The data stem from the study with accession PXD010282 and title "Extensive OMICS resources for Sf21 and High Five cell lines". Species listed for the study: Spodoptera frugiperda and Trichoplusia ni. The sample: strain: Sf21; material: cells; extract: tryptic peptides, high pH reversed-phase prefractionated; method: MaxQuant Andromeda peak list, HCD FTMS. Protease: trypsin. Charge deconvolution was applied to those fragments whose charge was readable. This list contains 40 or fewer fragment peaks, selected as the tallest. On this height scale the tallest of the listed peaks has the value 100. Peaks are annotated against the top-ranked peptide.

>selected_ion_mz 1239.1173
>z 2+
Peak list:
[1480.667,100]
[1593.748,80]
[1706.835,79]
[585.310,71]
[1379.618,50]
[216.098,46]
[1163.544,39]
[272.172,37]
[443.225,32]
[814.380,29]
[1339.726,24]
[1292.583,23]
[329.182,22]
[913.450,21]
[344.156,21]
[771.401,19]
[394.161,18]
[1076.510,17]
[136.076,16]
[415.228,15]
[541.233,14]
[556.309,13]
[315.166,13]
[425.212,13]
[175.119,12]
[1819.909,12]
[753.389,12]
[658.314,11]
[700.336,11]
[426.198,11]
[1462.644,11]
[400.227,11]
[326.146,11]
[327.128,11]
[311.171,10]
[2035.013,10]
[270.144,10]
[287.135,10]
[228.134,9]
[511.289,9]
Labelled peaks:
175.12 y1
272.17 y2
400.23 y3
585.31 y5
700.34 y6
814.38 y7
913.45 y8
1076.51 y9
1163.54 y10
1292.58 y11
1379.62 y12
1480.67 y13
1593.75 y14
1706.84 y15
1819.91 y16
2035.01 y18
216.10 b2
287.14 b3
344.16 b4
443.23 b5
658.31 b7
771.40 b8
1462.64 y13-18
326.15 b4-18
327.13 b4-17
425.21 b5-18
426.20 b5-17
753.39 b8-18
415.23 a5
228.13 internal AGV
311.17 internal SQI-18
315.17 internal VSQ
329.18 internal SQI
136.08 imm(Y)
Peptide matches:
  SQAGVSQIIITSESYVNDANQPR, probability 99%
Modifications: none; Chemical formula: C104H169N31O39; Calculated mass: 2476.2194 Da; Intensity explained: 91%; Precursor neutral mass: 2476.220 Da; Order not shown by the fragments: S1-Q2, S6-Q7, A19-N20